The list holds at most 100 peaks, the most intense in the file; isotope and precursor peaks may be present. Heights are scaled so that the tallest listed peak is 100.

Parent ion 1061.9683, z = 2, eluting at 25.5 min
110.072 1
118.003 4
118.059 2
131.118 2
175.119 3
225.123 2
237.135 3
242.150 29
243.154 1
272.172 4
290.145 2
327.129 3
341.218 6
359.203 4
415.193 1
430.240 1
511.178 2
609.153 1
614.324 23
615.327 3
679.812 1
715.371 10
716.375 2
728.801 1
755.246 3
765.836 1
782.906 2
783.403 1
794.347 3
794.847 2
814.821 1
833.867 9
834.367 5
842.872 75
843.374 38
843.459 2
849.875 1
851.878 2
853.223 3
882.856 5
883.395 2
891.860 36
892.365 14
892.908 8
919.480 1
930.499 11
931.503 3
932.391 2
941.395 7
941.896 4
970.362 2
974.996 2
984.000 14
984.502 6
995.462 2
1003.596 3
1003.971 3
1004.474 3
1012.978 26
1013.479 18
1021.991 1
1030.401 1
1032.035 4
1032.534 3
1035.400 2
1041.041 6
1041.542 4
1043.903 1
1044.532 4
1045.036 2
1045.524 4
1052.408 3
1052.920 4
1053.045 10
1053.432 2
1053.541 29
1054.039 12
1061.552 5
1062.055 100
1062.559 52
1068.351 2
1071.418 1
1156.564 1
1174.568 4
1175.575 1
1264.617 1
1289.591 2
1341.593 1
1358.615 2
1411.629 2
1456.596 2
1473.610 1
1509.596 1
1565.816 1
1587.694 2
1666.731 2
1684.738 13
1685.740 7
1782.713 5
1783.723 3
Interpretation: LQVPGGDS[Phospho]DEDSKTPSASPR
Conf.: 99%
Monoisotopic mass: 2121.9216 Da
Cleavages seen: 15 of 19
Taxon: Homo sapiens
Measured neutral mass: 2121.922 Da
Peak annotations: 842.872 [y17-H3PO4^2] | 843.374 [y17-H3PO4^2 iso1] | 891.860 [y17^2] | 242.150 [b2] | 1012.978 [precursor-H3PO4^2] | 614.324 [y6] | 1013.479 [precursor-H3PO4^2 iso1] | 892.365 [y17^2 iso1] | 1684.738 [y17-H3PO4] | 930.499 [y9] | 715.371 [y7] | 941.395 [y18^2] | 1685.740 [y17-H3PO4 iso1] | 341.218 [b3] | 1782.713 [y17] | 1174.568 [y11] | 1045.524 [y10] | 272.172 [y2] | 359.203 [y3] | 941.896 [y18^2 iso1] | 327.129 [int(PGGD)] | 615.327 [y6 iso1] | 931.503 [y9 iso1] | 1783.723 [y17 iso1] | 175.119 [y1] | 794.347 [y16-H3PO4^2] | 1358.615 [y13-H3PO4] | 1456.596 [y13] | 1587.694 [y16-H3PO4] | 225.123 [b2-NH3] | 843.459 [y8] | 1289.591 [y12] | 1411.629 [b14-H3PO4] | 794.847 [y16-H3PO4^2 iso1] | 716.375 [y7 iso1] | 932.391 [y18-H2O^2] | 609.153 [int(PGGDS[Phospho]D)] | 679.812 [y13-H3PO4^2] | 765.836 [y15-H3PO4^2] | 430.240 [y4] | 728.801 [y13^2] | 243.154 [b2 iso1] | 1156.564 [y11-H2O] | 1175.575 [y11 iso1] | 1509.596 [b14] | 814.821 [y15^2]

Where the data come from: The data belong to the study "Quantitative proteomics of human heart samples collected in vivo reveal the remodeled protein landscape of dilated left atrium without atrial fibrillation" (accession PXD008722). In terms of species, the sample is from Homo sapiens. The sample: material: right atrium biopsy; clinical group: mitral valve regurgitation; fraction: 10. The peptides come from proteins digested with trypsin. The fragmentation method was HCD, and the measurements were made on Q Exactive.